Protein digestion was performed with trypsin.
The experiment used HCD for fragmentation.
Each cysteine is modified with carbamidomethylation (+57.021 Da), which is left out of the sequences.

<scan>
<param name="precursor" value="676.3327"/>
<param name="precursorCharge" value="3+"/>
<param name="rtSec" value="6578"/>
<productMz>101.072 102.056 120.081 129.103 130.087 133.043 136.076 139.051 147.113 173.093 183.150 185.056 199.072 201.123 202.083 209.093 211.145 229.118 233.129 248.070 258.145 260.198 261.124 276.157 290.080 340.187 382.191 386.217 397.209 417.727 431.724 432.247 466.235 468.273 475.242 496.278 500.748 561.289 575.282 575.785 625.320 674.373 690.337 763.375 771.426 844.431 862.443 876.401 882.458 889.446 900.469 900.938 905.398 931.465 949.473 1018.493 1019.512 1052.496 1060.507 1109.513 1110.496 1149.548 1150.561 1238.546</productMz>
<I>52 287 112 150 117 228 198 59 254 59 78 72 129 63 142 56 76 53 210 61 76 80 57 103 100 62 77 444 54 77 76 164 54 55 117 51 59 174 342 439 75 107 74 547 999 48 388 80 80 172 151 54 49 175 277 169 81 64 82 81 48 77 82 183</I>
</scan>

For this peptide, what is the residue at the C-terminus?
Residue: lysine (K).

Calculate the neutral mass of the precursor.
2025.976 Da = 3 × (m/z − 1.00728).

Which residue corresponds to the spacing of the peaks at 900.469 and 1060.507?
They sit 160.038 apart, and that matches cysteine (C) with carbamidomethylation (residue mass 160.031).

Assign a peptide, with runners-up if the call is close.
EPSPRVDVSCEPLEGVEK
Confidence in the match: 0.99
Competing matches: none found

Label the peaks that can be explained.
102.056 = a1; 129.103 = y1-H2O; 130.087 = y1-NH3; 133.043 = immonium C(cam); 147.113 = y1; 183.150 = int(PL-CO); 201.123 = int(VE-CO); 209.093 = b2-H2O; 211.145 = int(PL); 229.118 = int(VE); 248.070 = int(SC); 258.145 = y2-H2O; 276.157 = y2; 290.080 = int(CE); 340.187 = int(EPL); 382.191 = b7-H2O^2; 386.217 = y7^2; 397.209 = int(PLEG); 431.724 = b8-H2O^2; 432.247 = y4; 475.242 = b9-H2O^2; 496.278 = int(PLEGV); 561.289 = y5; 625.320 = int(PLEGVE); 674.373 = y6; 763.375 = b7-H2O; 771.426 = y7; 862.443 = b8-H2O; 882.458 = y8-H2O; 900.469 = y8; 900.938 = y16^2; 949.473 = y17^2; 1060.507 = y9; 1109.513 = b10-H2O; 1110.496 = b10-NH3; 1238.546 = b11-H2O

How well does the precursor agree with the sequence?
The calculated value is m/z 676.3299, and the resulting error is +4.2 ppm.

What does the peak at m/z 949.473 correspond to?
m/z 949.473 corresponds to y17^2, i.e. the last 17 residues (PSPRVDVSCEPLEGVEK), charge 2+.